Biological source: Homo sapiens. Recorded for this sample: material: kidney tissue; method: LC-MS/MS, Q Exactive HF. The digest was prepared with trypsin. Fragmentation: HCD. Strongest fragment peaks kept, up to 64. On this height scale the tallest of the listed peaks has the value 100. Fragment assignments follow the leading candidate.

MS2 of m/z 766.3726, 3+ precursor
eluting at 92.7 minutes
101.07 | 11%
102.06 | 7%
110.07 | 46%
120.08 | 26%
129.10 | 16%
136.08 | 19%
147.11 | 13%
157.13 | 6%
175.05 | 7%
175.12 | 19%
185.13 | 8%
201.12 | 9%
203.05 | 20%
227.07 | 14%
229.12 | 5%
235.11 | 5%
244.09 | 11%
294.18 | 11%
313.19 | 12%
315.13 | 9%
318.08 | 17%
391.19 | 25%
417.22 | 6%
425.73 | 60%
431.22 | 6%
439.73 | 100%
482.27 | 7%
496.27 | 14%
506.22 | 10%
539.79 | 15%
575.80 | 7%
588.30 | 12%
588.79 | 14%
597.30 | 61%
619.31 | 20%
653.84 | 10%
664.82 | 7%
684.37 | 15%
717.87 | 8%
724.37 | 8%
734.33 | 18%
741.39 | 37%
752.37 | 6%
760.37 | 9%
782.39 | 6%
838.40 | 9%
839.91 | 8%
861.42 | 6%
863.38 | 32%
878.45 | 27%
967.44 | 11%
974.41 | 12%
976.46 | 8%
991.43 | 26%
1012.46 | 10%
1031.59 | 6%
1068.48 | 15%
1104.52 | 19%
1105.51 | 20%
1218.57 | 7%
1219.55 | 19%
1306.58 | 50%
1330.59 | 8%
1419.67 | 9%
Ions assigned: 175.12 = y(1) +R; 391.19 = y(3) +SE; 506.22 = y(4) +D; 619.31 = y(5) +L; 734.33 = y(6) +D; 863.38 = y(7) +E; 991.43 = y(8) +Q; 1104.52 = y(9) +L; 1219.55 = y(10) +D; 1306.58 = y(11) +S; 1419.67 = y(12) +I; 684.37 = b(5); 741.39 = b(6) +G; 878.45 = b(7) +H; 439.73 = b(7)++; 496.27 = b(8)++ +I; 539.79 = b(9)++ +S; 597.30 = b(10)++ +D; 653.84 = b(11)++ +L; 717.87 = b(12)++ +Q; 782.39 = b(13)++ +E; 839.91 = b(14)++ +D; 974.41 = y(8)-NH3; 861.42 = b(7)-NH3; 431.22 = b(7)-NH3++; 588.30 = b(10)-H2O++; 588.79 = b(10)-NH3++; 129.10 = a(1); 760.37 = precursor-H2O+++; 201.12 = int(IS); 229.12 = int(DL); 101.07 = imm(Q); 102.06 = imm(E); 110.07 = imm(H)
Peptide: (carb)-IRELEGHISDLQEDLDSER
Confidence: near certain
Lower-ranked matches: none found
PTMs: carbamylation on the N-terminus
Intensity explained: 65%
Bonds covered: 13 of 18
From protein: Myosin-11 (MYH11, P35749)